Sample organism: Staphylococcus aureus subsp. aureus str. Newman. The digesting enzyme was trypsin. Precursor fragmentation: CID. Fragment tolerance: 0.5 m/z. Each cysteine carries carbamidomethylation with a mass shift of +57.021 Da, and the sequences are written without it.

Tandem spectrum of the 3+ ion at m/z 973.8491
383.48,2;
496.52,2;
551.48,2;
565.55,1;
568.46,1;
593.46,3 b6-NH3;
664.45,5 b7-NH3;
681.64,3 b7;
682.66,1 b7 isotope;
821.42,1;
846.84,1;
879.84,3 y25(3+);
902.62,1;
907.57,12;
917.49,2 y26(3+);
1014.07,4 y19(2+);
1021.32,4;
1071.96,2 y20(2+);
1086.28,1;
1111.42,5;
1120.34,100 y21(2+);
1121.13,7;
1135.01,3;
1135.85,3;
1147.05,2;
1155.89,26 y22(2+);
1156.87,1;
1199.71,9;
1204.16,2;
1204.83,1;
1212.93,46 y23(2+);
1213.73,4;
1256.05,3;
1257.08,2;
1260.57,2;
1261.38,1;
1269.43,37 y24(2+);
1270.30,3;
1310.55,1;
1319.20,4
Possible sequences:
  GILVINAPDGNTISATEHTLAMLLSMAR[Label:13C(6)15N(4)] (confidence 0.90)
Molecular formula: C119[13C]6H213N31[15N]4O40S2
Matched intensity: 75%
Backbone bonds with an ion: 8 of 27
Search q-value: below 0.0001
Protein: D-3-phosphoglycerate dehydrogenase (serA, A0A0H3KDB7)
Stretches of unproven order: G1-I2, G10-R28